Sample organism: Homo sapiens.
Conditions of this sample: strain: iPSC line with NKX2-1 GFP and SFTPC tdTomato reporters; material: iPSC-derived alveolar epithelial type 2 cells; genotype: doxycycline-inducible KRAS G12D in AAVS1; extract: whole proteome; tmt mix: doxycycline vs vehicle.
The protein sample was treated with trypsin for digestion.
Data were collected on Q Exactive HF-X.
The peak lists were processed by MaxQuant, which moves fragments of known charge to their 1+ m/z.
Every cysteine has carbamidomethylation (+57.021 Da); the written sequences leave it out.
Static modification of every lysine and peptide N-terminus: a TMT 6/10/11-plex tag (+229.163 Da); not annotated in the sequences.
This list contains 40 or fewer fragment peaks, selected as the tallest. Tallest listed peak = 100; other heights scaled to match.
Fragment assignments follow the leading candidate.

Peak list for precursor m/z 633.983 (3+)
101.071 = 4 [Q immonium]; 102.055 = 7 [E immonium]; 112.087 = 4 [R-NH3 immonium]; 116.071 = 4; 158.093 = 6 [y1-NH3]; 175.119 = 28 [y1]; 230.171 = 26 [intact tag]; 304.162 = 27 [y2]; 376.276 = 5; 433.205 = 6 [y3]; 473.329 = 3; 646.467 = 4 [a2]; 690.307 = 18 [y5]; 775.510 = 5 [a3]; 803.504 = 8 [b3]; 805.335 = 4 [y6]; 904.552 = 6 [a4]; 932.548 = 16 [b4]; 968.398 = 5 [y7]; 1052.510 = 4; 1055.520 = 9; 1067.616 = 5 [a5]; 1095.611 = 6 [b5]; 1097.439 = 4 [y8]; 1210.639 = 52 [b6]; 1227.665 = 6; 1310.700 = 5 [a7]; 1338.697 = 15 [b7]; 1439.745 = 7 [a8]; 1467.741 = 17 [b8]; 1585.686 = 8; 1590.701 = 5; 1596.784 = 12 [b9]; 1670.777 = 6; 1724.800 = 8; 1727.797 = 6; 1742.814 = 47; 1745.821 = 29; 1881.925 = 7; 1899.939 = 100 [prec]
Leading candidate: SKEEYDQEEER
Certainty: 0.99
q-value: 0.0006 | Species: Homo sapiens | Neutral mass: 1898.927 Da | Residues whose order the peaks leave open: S1-E3